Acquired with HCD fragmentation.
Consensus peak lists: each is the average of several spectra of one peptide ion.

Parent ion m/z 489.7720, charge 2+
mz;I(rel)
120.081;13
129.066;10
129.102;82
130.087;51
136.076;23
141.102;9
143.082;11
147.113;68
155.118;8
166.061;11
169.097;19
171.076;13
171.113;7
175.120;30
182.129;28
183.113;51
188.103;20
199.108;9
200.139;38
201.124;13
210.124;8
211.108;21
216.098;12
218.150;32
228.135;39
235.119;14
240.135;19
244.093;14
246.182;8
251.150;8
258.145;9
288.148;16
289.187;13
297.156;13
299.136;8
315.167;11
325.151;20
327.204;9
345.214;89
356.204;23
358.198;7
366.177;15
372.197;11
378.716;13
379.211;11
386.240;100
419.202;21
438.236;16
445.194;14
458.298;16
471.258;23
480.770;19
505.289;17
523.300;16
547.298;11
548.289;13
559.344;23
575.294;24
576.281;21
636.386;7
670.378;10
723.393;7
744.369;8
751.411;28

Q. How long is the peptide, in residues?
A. Number of residues: 9.

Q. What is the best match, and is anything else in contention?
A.
* QVDIHPAAK (0.99)

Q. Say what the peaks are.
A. y1-H2O = 129.102 | y1-NH3 = 130.087 | internal PA-CO = 141.102 | internal AA = 143.082 | y1 = 147.113 | internal PA = 169.097 | a2 = 200.139 | y2-NH3 = 201.124 | b2-H2O = 210.124 | b2-NH3 = 211.108 | y2 = 218.150 | b2 = 228.135 | internal HP = 235.119 | internal PAA = 240.135 | internal IH = 251.150 | b5-H2O++ = 288.148 | y3 = 289.187 | b5++ = 297.156 | a3 = 315.167 | b3-H2O = 325.151 | internal DIH = 366.177 | b7-H2O++ = 372.197 | y4 = 386.240 | b4-H2O = 438.236 | precursor-H2O++ = 480.770 | y5 = 523.300 | b5-H2O = 575.294 | b5-NH3 = 576.281 | y6 = 636.386 | b7-NH3 = 744.369 | y7 = 751.411

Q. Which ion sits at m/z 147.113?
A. Ion y1 is the peak at m/z 147.113: the last residue (K), charge 1+.

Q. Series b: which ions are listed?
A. b2 and b5.

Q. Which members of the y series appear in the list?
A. y1, y2, y3, y4, y5, y6 and y7.